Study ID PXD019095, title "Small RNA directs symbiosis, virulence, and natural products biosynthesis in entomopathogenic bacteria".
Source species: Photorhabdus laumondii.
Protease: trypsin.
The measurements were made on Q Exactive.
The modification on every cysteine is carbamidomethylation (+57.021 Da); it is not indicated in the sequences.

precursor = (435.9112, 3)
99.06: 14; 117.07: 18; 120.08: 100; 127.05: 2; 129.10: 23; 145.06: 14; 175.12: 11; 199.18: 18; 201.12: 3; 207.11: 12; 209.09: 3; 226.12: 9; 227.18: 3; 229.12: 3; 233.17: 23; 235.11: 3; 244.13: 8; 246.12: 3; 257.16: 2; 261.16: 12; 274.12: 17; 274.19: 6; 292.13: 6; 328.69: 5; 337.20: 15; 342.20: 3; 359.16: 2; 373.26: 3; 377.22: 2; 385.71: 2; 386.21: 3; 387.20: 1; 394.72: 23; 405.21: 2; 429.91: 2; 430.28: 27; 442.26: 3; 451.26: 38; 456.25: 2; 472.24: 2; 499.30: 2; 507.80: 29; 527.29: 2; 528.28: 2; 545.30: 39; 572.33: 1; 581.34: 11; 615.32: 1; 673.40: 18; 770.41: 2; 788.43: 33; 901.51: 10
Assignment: [Acetyl]-TNKILADIYGR - 0.80
Assignments: y1 = 175.12; b3 = 386.21; b6^2+ = 342.20; b4 = 499.30; b8^2+ = 456.25; precursor-H2O^3+ = 429.91